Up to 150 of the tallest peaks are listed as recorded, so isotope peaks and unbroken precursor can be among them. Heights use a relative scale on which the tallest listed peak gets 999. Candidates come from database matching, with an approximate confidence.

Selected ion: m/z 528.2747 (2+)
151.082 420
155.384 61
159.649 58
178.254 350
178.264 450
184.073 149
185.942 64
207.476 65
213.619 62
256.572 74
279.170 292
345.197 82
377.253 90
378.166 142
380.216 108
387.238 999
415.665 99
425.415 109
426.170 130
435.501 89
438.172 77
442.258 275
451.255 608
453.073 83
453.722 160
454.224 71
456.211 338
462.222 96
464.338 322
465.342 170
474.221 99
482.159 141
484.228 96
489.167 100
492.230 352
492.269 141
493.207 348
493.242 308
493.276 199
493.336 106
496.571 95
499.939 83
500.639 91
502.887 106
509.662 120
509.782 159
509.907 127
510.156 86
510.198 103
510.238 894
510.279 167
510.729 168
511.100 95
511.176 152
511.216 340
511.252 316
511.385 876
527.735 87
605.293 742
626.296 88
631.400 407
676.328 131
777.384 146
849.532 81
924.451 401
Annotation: y2 +FL 279.17, y3 +T 380.22, y4 +A 451.26, b5 605.29, b6 +A 676.33, b7 +T 777.38, b8 +F 924.45
Leading candidate: NYLDVATFL (0.98)
Formula: C50H74N10O15
Monoisotopic mass: 1054.5335 Da
Protein match: Activating signal cointegrator 1 complex subunit 3 (ASCC3, Q8N3C0)

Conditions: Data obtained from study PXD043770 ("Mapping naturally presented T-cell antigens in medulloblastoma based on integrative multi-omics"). Sampled organism(s): Homo sapiens. The analysis was done without digesting the sample with a protease. How were the spectra acquired? On Orbitrap Fusion Lumos, using CID.